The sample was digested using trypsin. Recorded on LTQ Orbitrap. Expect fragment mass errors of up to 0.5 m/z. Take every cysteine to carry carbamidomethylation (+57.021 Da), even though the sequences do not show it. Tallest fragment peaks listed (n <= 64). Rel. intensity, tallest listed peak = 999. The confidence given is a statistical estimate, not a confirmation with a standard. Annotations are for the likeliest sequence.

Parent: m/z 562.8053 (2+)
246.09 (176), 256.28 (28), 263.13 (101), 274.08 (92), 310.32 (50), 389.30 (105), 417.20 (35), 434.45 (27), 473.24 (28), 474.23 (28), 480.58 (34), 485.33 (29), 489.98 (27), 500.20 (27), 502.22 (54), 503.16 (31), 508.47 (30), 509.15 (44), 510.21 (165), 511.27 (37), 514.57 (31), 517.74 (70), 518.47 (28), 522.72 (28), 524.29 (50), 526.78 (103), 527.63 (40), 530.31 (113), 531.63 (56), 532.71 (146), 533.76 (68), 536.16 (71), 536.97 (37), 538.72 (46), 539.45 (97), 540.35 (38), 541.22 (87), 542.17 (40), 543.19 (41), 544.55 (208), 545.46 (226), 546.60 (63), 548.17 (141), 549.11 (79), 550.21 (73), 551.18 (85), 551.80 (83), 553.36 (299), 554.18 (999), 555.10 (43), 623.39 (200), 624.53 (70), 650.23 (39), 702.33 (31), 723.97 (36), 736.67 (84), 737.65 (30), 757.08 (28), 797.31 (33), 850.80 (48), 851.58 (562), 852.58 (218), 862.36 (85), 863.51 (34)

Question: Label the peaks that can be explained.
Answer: a(2) (246.09), b(2) (274.08), y(2) (310.32), b(3) (389.30), b(4) (502.22), y(4) (510.21), y(4) 13C (511.27), precursor-H2O²⁺ (554.18), y(5) (623.39), y(5) 13C (624.53), b(6) (702.33), y(6) (736.67), y(6) 13C (737.65), y(7) (851.58), y(7) 13C (852.58)

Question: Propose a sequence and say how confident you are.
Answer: CIDILSIYK - very strong